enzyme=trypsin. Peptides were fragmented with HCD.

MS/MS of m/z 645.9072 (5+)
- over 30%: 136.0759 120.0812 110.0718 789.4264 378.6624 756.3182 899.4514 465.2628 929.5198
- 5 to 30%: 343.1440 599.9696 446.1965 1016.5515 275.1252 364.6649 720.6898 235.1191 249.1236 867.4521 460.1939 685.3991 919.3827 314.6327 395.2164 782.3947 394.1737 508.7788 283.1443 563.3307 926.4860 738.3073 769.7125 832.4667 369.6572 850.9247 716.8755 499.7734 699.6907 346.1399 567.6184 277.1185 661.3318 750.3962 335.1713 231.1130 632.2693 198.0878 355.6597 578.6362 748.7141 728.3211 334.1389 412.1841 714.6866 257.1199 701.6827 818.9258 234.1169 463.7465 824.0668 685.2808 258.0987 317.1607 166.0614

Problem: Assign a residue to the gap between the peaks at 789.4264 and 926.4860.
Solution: Gap of 137.0596 observed, consistent with residue mass 137.0589 for histidine (H).

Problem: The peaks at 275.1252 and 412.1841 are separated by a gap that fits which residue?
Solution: The separation is 137.0589, consistent with histidine (H) at residue mass 137.0589.

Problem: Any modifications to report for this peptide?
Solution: Yes, the peptide bears oxidation on M19.

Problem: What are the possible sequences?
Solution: HHHTDGAYFGTGFPHMLFM[Oxidation]VHPEYRPK - 90% / HHHTDGAYFGTGFPHM[Oxidation]LFMVHPEYRPK - 5%
Positional isomers that this scan does not fully resolve.

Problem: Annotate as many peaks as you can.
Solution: Imm-Y = 136.08 | Imm-F = 120.08 | Imm-H = 110.07 | y6+ = 789.43 | b7++ = 378.66 | b7+ = 756.32 | y14++ = 899.45 | b6++ = 343.14 | y14+++ = 599.97 | b2+ = 275.13 | y18+++ = 720.69 | PH internal = 235.12 | y14-CH4SO++ = 867.45 | b8++ = 460.19 | b8+ = 919.38 | b5++ = 314.63 | y6++ = 395.22 | y12++ = 782.39 | b3-H2O+ = 394.17 | y4+ = 563.33 | y7+ = 926.49 | b7-H2O+ = 738.31 | y19+++ = 769.71 | b7-H2O++ = 369.66 | y13++ = 850.92 | y11++ = 716.88 | y13+++ = 567.62 | y12-CH4SO++ = 750.40 | b12-H2O++ = 632.27 | a7+ = 728.32 | b6-H2O++ = 334.14 | b3+ = 412.18 | b4++ = 257.12 | y17+++ = 701.68 | y13-CH4SO++ = 818.93 | y7++ = 463.75 | y20+++ = 824.07 | b6+ = 685.28

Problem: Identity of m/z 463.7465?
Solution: The signal at m/z 463.7465 corresponds to y7++, namely the last 7 residues (HPEYRPK), charge 2+.

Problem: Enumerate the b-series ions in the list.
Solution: b2, b3, b4, b5, b6, b7 and b8.